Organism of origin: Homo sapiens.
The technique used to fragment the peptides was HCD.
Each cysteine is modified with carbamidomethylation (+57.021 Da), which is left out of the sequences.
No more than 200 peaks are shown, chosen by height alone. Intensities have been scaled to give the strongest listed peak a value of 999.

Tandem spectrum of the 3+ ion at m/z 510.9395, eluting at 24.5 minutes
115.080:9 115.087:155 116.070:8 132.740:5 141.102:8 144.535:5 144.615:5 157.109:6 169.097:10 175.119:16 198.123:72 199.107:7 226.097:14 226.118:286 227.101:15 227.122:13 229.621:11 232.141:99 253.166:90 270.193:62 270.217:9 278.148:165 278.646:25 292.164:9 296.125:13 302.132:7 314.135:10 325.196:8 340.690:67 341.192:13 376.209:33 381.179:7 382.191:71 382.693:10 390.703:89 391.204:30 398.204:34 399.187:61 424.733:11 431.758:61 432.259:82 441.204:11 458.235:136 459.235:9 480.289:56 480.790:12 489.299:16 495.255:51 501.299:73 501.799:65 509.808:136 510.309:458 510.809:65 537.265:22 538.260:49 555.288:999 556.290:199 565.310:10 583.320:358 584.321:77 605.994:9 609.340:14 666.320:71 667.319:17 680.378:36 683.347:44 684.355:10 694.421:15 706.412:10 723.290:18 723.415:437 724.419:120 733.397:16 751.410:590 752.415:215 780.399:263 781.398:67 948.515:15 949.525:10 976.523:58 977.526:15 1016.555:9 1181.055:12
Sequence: LRPSEPAPQPPEGR
Certainty: high
Chemical formula: C66H107N21O21
Intensity explained: 76%
Bond coverage: 9 of 13
Protein: Phosphatidylinositol polyphosphate 5-phosphatase type IV (INPP5E, Q9NRR6)
Organism: Homo sapiens
Precursor neutral mass: 1529.797 Da
Fragment ions: int PA-CO 141.102, y1-H2O 157.109, int PA 169.097, y1 175.119, int PQ-CO 198.123, int EP-CO 199.107, int PQ 226.118, int EP 227.101, int PQ isotope 227.122, y4++ 229.621, y2 232.141, b2-NH3 253.166, b2 270.193, y5++ 278.148, b5++ 292.164, int PSE-H2O 296.125, int PSE 314.135, b6++ 340.690, int RPS 341.192, b7++ 376.209, int PPEG 381.179, y7-NH3++ 382.191, y7-NH3++ isotope 382.693, y7++ 390.703, y7++ isotope 391.204, b8++ 424.733, y4-NH3 441.204, y4 458.235, y4 isotope 459.235, y5-NH3 538.260, y5 555.288, y5 isotope 556.290, b5-H2O 565.310, b5 583.320, b5 isotope 584.321, y6-NH3 666.320, y6-NH3 isotope 667.319, b6 680.378, y6 683.347, y6 isotope 684.355, a7 723.415, a7 isotope 724.419, b7-H2O 733.397, b7 751.410, b7 isotope 752.415, y7 780.399, y7 isotope 781.398, b9 976.523, b9 isotope 977.526